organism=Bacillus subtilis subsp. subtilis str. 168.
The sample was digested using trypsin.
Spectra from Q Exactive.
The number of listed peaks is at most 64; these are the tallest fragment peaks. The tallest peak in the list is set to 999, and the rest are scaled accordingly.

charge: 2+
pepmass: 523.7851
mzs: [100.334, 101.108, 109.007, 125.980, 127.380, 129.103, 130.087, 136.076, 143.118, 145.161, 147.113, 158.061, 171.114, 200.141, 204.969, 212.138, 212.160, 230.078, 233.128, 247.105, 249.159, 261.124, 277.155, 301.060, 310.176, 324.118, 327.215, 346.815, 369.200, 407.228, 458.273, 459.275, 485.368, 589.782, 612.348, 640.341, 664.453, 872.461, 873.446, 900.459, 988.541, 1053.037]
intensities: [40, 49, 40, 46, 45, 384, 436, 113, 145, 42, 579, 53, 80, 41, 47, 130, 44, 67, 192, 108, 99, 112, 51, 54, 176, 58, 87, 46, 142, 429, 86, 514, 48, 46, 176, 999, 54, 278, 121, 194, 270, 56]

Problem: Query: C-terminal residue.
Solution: Lysine (K).

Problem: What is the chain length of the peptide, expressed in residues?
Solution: The peptide has 9 residues.

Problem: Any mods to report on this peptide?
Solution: No modification to report.

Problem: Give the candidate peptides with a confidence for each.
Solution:
1. AVRSPEPYK (99%)

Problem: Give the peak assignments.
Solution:
y1 147.11
y2 310.18
y3 407.23
b2 171.11
b3 327.22
b6 640.34
b7²⁺ 369.20
b8 900.46
y1-H2O 129.10
y1-NH3 130.09
a2 143.12
a6 612.35
a8 872.46
internal PY-CO 233.13
internal PY 261.12
Imm-K 101.11
Imm-Y 136.08

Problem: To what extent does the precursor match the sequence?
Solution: 0.0 ppm, based on a calculated m/z of 523.7851.